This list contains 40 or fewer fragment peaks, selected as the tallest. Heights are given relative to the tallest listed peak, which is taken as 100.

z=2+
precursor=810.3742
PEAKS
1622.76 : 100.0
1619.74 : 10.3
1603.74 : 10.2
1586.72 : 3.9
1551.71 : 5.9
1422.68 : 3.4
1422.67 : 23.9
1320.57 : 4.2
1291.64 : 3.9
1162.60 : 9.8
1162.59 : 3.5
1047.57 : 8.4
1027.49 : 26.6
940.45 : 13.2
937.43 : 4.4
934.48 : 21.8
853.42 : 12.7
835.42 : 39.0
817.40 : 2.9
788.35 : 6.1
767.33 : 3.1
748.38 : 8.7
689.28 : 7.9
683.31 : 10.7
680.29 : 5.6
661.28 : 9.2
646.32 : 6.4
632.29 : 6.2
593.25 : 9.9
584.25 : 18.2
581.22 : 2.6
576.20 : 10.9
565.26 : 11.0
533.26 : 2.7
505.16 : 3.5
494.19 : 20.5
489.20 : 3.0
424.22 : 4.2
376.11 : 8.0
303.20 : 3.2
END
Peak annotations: y3 +YNK at 424.22; y4 +C(+57.02) at 584.25; y5 +V at 683.31; y7 +GL at 853.42; y8 +S at 940.45; y9 +S at 1027.49; b4 at 494.19; b5 +V at 593.25; b6 +S at 680.29; b7 +S at 767.33; b9 +GL at 937.43; a5 at 565.26; p at 1619.74
Ranking: {"VKC(+47.98)DVSSGLVC(+57.02)YNK": 0.85}
Mods: trioxidation on C3 and carbamidomethylation on C11
Precursor mass error: +0.5 ppm
Matched intensity: 32%
Bond coverage: 7 of 13
Protein: Mucin-2 (Muc5b, E9Q5I3)
Protein's organism: Mus musculus
Precursor neutral mass: 1618.734 Da
Stretches of unproven order: V1-D4, G8-L9, Y12-K14

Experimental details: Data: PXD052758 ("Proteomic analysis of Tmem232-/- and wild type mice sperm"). The origin of the sample is Mus musculus. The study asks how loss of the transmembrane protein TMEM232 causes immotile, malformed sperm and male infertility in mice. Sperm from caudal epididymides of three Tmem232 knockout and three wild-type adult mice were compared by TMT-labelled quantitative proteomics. Recorded for this sample: material: sperm from caudal epididymis; time: 8 weeks old; multiplexed genotypes: Tmem232 knockout and wild type. Protease: trypsin. Spectra from timsTOF Pro. Processing: isotope clusters collapsed and converted to charge 1; other peaks left as measured.